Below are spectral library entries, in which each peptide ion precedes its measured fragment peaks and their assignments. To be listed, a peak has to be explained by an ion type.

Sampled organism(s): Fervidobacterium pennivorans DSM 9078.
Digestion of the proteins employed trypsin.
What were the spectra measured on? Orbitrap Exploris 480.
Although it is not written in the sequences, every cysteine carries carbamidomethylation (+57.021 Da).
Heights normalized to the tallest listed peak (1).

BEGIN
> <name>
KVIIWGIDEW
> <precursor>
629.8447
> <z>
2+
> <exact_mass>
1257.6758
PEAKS
1) (159.091, 0.857) <imm(W)>
2) (200.175, 0.104) <a2>
3) (205.097, 1.000) <y1>
4) (228.170, 0.085) <b2>
5) (286.140, 0.160) <int. GID>
6) (313.259, 0.106) <a3>
7) (316.129, 0.370) <y2-H2O>
8) (323.243, 0.141) <b3-H2O>
9) (341.255, 0.267) <b3>
10) (357.190, 0.182) <int. IWG>
11) (426.341, 0.127) <a4>
12) (431.154, 0.130) <y3-H2O>
13) (454.339, 0.227) <b4>
14) (470.275, 0.125) <int. IIWG>
15) (472.217, 0.203) <int. WGID>
16) (601.258, 0.117) <y5-H2O>
17) (640.420, 0.195) <b5>
18) (697.440, 0.187) <b6>
19) (805.359, 0.083) <y6>
20) (810.529, 0.152) <b7>
21) (925.549, 0.193) <b8>
22) (1054.591, 0.152) <b9>
END
Reliability: 0.99

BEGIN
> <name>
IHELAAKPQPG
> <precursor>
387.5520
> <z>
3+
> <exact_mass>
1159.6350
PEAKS
1) (173.092, 1.000) <y2>
2) (198.122, 0.043) <int. PQ-CO>
3) (200.138, 0.048) <int. AK>
4) (223.155, 0.062) <a2>
5) (226.117, 0.240) <int. PQ>
6) (226.153, 0.074) <int. KP>
7) (251.150, 0.430) <b2>
8) (267.109, 0.097) <int. HE>
9) (314.170, 0.029) <int. ELA>
10) (362.184, 0.068) <b3-H2O>
11) (380.192, 0.522) <b3>
12) (381.179, 0.258) <y4-NH3>
13) (398.201, 0.046) <y4>
14) (430.755, 0.125) <b8(2+)>
15) (451.230, 0.067) <int. HELA>
16) (465.280, 0.031) <a4>
17) (486.268, 0.080) <b9-NH3(2+)>
18) (493.276, 0.190) <b4>
19) (526.291, 0.047) <y5>
20) (564.314, 0.147) <b5>
21) (597.328, 0.033) <y6>
22) (635.350, 0.192) <b6>
END
Reliability: 0.99